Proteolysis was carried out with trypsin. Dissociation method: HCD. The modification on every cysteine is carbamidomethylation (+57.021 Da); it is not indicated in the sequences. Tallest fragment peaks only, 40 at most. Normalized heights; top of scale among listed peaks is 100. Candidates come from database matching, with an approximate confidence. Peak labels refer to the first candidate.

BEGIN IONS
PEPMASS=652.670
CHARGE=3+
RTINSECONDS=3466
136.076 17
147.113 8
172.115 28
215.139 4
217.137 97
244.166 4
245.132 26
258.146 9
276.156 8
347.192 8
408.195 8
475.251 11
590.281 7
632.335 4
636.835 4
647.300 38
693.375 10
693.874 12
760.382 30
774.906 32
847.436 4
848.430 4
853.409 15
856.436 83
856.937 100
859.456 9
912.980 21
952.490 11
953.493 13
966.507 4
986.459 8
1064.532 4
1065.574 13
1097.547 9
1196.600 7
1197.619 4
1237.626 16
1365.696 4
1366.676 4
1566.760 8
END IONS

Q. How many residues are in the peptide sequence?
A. Residue count: 16.

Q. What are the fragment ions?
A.
- y1, 147.113
- y2, 276.156
- y3, 347.192
- y4, 475.251
- y5, 590.281
- y6, 647.300
- y7, 760.382
- y8, 859.456
- y11(2+), 636.835
- y12(2+), 693.375
- y13(2+), 774.906
- y14(2+), 856.436
- y15(2+), 912.980
- b2, 245.132
- b3, 408.195
- b8, 1097.547
- y2-H2O, 258.146
- y14-H2O(2+), 847.436
- a2, 217.137
- imm Y, 136.076
- y12(2+)+i, 693.874
- y14(2+)+i, 856.937

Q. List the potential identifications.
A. MLYYLRQEVIGDQAEK
Conf.: near certain

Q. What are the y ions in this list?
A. y1, y2, y3, y4, y5, y6, y7, y8, y11, y12, y13, y14 and y15.